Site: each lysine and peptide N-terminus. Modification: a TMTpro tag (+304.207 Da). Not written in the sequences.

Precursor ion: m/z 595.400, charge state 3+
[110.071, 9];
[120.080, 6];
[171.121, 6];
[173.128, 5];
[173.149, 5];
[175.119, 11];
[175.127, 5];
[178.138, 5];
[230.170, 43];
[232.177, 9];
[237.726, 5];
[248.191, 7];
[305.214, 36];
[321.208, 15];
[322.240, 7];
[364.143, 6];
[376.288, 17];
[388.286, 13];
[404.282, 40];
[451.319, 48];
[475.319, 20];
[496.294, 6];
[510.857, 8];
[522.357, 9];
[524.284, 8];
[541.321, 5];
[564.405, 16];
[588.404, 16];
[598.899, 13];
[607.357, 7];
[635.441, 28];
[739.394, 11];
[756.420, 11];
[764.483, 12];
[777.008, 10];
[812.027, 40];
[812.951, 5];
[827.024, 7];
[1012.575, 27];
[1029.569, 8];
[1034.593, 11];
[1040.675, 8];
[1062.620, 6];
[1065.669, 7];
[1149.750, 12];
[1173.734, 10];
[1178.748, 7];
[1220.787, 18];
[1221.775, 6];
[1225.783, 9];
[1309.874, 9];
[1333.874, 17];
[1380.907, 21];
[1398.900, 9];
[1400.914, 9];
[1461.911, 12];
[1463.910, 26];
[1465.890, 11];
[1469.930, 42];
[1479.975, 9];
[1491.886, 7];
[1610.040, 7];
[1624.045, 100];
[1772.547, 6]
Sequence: VAIKEALK
Confidence: secure
Mods: only the fixed ones | Formula: C64[13C]21H149N13[15N]6O20 | Explained intensity: 35% | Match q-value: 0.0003 | Protein's organism: Mus musculus
Assigned peaks: {"451.319": "y1", "404.282": "b1", "305.214": "whole tag", "635.441": "y3", "1380.907": "y7", "475.319": "b2", "1220.787": "b6", "1333.874": "b7", "376.288": "a1", "588.404": "b3", "564.405": "y2", "598.899": "y5²⁺", "764.483": "y4", "1149.750": "b5", "1309.874": "y6", "510.857": "b4²⁺"}

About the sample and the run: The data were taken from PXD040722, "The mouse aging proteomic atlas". The sample was obtained from Mus musculus. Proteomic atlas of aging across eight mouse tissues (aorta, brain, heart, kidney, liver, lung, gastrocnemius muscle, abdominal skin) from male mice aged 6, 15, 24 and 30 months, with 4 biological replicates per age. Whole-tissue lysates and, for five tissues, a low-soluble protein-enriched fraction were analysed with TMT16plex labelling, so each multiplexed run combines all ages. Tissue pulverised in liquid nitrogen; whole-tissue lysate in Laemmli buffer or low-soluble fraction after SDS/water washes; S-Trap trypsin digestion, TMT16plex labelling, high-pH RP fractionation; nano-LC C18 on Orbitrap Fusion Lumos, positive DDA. The sample: strain: C57BL/6J; genotype: wild type; mixed in run: ages 6, 15, 24 and 30 months. The protease used was trypsin. Acquisition instrument: Orbitrap Fusion Lumos.